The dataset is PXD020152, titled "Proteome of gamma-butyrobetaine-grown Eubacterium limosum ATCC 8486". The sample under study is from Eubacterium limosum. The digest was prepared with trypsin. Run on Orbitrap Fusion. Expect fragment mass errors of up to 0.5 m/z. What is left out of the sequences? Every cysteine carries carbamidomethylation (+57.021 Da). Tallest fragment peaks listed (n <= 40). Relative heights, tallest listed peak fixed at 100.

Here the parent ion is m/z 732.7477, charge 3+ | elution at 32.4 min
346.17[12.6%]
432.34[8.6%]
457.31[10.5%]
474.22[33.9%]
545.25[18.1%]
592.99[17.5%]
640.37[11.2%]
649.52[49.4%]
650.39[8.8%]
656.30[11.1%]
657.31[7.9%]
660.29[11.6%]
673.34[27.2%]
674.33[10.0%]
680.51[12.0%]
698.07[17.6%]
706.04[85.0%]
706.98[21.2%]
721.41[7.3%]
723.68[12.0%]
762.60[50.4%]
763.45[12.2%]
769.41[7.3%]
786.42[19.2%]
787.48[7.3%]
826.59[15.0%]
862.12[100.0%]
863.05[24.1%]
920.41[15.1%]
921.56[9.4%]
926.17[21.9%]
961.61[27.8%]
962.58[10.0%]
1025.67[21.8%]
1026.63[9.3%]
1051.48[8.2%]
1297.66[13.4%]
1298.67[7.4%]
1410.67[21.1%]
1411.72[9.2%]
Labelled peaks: 346.17 = y3, 474.22 = y4, 545.25 = y5, 592.99 = b12^2+, 640.37 = b13-18^2+, 649.52 = b13^2+, 656.30 = y6-17, 673.34 = y6, 674.33 = y6 iso1, 706.04 = b14^2+, 762.60 = b15^2+, 769.41 = y7-17, 786.42 = y7, 787.48 = y7 iso1, 826.59 = b16^2+, 862.12 = b17^2+, 926.17 = b18^2+, 961.61 = b19^2+, 1025.67 = b20^2+, 1297.66 = b13, 1298.67 = b13 iso1, 1410.67 = b14, 1411.72 = b14 iso1
Proposed sequence: SAVLVAEGEKEALILQAQAQK, probability 99%
PTMs: none | Molecular formula: C96H166N26O32 | Precursor error: +2.3 ppm | Bonds covered: 9 of 20 | Observed mass: 2195.221 Da